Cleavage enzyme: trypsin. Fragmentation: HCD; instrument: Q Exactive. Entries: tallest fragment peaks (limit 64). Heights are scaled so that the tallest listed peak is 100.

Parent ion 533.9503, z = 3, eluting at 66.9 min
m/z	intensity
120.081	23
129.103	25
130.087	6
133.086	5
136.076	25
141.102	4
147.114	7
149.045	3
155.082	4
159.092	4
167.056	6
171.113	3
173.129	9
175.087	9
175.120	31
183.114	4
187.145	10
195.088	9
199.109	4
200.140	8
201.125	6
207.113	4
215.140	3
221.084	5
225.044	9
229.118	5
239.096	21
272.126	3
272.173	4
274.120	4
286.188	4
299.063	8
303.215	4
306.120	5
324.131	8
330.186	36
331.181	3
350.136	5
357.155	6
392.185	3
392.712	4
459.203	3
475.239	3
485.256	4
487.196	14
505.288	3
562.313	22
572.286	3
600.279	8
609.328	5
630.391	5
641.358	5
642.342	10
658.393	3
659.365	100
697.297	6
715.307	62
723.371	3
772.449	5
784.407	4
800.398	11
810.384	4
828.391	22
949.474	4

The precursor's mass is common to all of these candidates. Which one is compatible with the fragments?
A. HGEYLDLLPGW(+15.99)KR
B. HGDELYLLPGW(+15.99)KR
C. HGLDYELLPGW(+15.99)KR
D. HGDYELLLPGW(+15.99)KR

A, that is, HGEYLDLLPGW(+15.99)KR.

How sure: 90%
Matched peaks: 175.120 y1, 303.215 y2, 505.288 y3, 562.313 y4, 659.365 y5, 330.186 y5++, 772.449 y6, 195.088 b2, 324.131 b3, 487.196 b4, 600.279 b5, 715.307 b6, 828.391 b7, 286.188 y2-NH3, 642.342 y5-NH3, 723.371 y12-NH3++, 306.120 b3-H2O, 697.297 b6-H2O, 810.384 b7-H2O, 459.203 a4, 572.286 a5, 800.398 a7, 155.082 PG internal, 201.125 LD-CO internal, 229.118 LD internal, 350.136 GEY internal, 357.155 PGW(+15.99) internal, 392.185 YLD internal, 485.256 PGW(+15.99)K internal, 136.076 imm(Y), 159.092 imm(W)